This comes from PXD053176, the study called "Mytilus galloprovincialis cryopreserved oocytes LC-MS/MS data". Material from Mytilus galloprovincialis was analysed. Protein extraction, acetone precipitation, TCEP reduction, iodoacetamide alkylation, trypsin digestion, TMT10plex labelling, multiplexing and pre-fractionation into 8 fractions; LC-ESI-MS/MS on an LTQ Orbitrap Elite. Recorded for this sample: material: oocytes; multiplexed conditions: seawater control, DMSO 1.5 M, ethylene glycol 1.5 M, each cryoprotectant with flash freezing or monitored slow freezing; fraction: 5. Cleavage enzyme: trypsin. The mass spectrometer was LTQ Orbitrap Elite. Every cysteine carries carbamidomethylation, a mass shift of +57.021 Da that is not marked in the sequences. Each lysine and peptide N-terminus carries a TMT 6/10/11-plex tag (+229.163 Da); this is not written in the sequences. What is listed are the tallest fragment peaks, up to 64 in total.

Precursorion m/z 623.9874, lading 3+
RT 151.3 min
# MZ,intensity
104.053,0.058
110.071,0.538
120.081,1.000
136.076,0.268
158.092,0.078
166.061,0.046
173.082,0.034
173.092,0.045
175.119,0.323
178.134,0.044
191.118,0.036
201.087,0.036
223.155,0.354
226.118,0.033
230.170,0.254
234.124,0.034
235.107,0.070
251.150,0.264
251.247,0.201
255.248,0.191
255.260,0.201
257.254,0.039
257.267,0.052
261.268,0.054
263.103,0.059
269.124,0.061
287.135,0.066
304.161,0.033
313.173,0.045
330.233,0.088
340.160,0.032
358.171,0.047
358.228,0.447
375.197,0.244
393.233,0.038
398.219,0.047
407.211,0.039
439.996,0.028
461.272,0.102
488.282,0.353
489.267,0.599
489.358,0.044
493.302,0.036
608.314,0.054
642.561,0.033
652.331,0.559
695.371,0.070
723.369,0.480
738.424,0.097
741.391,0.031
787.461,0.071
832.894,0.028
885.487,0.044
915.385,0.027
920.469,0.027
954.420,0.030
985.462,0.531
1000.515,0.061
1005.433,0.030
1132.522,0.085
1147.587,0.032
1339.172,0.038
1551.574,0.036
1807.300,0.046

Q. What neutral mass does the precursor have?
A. Evaluating 3 × (m/z − 1.00728) gives 1868.940 Da.

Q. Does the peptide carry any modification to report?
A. Negative.

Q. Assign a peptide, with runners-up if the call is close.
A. QMYAFDFIHIAER
Reliability: 0.99

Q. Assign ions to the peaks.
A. 104.053 = imm M, 110.071 = imm H, 120.081 = imm F, 136.076 = imm Y, 158.092 = y1-NH3, 173.092 = AE-CO internal, 175.119 = y1, 201.087 = AE internal, 223.155 = IH-CO internal, 230.170 = intact tag, 235.107 = YA internal, 251.150 = IH internal, 263.103 = FD internal, 287.135 = y2-NH3, 304.161 = y2, 313.173 = y5^2, 330.233 = a1, 358.171 = y3-NH3, 358.228 = b1, 375.197 = y3, 398.219 = FIH internal, 461.272 = a2, 488.282 = y4, 489.267 = b2, 608.314 = y5-NH3, 652.331 = b3, 695.371 = a4, 723.369 = b4, 738.424 = y6, 885.487 = y7, 985.462 = b6, 1000.515 = y8, 1132.522 = b7, 1147.587 = y9

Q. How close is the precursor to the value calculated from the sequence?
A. Calculation gives m/z 623.9888, hence an error of -2.3 ppm.